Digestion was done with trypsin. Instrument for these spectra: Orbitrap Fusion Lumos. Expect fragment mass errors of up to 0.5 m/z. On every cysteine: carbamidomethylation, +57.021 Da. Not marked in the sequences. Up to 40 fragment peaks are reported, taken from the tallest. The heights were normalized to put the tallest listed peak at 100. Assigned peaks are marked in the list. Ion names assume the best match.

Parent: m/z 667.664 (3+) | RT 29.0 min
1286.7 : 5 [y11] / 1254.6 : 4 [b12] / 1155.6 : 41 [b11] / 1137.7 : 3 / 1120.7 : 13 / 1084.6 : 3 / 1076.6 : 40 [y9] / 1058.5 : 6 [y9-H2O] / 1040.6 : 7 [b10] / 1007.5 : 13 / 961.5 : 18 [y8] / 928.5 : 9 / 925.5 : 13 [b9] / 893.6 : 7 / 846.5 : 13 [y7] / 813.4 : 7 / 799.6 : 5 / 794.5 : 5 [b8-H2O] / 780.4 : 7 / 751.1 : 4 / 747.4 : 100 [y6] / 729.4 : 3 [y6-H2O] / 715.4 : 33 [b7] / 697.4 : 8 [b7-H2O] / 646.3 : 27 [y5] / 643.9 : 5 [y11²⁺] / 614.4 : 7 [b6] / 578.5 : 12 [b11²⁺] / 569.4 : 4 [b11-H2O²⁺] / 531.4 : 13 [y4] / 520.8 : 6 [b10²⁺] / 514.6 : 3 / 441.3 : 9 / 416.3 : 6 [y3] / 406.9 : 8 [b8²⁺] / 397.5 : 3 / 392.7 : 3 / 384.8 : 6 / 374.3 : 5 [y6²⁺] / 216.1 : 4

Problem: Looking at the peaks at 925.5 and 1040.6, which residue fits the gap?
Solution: The difference is 115.1, which corresponds to aspartate (D), residue mass 115.0.

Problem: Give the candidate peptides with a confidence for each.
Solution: AGVEKETPIDDVTDDQLR (confidence 0.99)